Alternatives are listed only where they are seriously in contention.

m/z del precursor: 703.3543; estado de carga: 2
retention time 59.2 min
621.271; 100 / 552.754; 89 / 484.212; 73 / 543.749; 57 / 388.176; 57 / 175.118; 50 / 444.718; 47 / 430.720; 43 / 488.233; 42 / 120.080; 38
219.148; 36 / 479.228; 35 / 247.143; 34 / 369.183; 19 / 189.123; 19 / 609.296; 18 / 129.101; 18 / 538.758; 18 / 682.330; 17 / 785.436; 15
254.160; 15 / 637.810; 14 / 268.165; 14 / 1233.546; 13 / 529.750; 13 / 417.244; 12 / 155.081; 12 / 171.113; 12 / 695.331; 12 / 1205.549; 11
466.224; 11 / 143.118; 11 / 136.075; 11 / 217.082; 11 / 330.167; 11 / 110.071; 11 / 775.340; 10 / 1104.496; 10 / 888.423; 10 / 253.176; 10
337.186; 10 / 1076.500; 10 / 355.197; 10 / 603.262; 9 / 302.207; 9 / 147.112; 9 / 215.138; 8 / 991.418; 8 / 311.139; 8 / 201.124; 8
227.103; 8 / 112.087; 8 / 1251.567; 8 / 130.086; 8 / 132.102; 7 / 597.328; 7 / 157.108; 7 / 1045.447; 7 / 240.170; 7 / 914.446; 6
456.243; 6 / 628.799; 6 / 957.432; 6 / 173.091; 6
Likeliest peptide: RPDDHPGLSELGL
Estimated probability: 0.99
PTMs: none | Chemical formula: C60H96N18O21 | Precursor mass error: -4.0 ppm | Source protein: 50S ribosomal protein L21 (NITMOv2_1282, A0A0K2G9U1) | Residues: 164-176 | Protein's organism: Nitrospira moscoviensis | Precursor neutral mass: 1404.694 Da | Order taken from the database: R1-P2, P6-G7
Marked peaks: b(5) at 621.271, b(10)++ at 552.754, b(4) at 484.212, b(10)-H2O++ at 543.749, b(7)++ at 388.176, b(8)++ at 444.718, b(9)++ at 488.233, b(9)-H2O++ at 479.228, b(3) at 369.183, y(2) at 189.123, b(11)++ at 609.296, y(8) at 785.436, b(2) at 254.160, b(12)++ at 637.810, int(PGL) at 268.165, int(PG) at 155.081, y(2)-H2O at 171.113, int(SE) at 217.082, int(LSE) at 330.167, immonium H at 110.071, b(7) at 775.340, b(10) at 1104.496, b(8) at 888.423, a(10) at 1076.500, int(PGLS) at 355.197, b(5)-H2O at 603.262, y(3) at 302.207, int(LS) at 201.124, immonium R-NH3 at 112.087, y(1) at 132.102, b(12)-H2O++ at 628.799

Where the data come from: Species sampled: Nitrospira moscoviensis. Recorded for this sample: run type: fraction series; strain: M-1; genome: NZ_CP011801.1; material: cells; medium: NOB mineral salts medium with nitrite; setting: membrane bioreactor, steady state; extract: soluble protein fraction, high pH reversed-phase fractionated; fraction: high pH fraction 3. Cleavage enzyme: trypsin. MS instrument: Q Exactive.